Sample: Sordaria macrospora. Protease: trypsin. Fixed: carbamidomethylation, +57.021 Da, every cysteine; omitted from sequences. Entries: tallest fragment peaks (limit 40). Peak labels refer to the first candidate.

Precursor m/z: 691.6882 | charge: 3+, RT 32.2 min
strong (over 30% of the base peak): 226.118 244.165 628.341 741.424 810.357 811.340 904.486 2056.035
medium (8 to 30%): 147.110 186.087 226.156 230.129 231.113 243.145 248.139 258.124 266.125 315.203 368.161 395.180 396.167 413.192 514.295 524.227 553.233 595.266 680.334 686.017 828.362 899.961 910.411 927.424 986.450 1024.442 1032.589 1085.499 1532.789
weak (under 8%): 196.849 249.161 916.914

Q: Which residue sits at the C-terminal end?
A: Lysine, i.e. K.

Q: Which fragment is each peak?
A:
147.11	y1 +K
244.17	y2 +P
315.20	y3 +A
514.30	y6 +GAA
628.34	y7 +N
741.42	y8 +I
904.49	y9 +Y
1032.59	y10 +K
1532.79	y15
413.19	b3 +QFH
828.36	b7
927.42	b8 +V
226.16	y2-H2O
258.12	b2-H2O
395.18	b3-H2O
396.17	b3-NH3
524.23	b4-NH3
595.27	b5-NH3
810.36	b7-H2O
811.34	b7-NH3
910.41	b8-NH3
1024.44	b9-NH3
248.14	a2
686.02	p-NH3^3+
243.15	NK internal
266.13	HQ internal

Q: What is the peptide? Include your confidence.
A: QFHQATDVNKYINGAAAPK (confidence 99%)

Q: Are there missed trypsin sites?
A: 1; cleavage was missed after K10.

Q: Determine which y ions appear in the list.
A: y1, y2, y3, y6, y7, y8, y9, y10 and y15.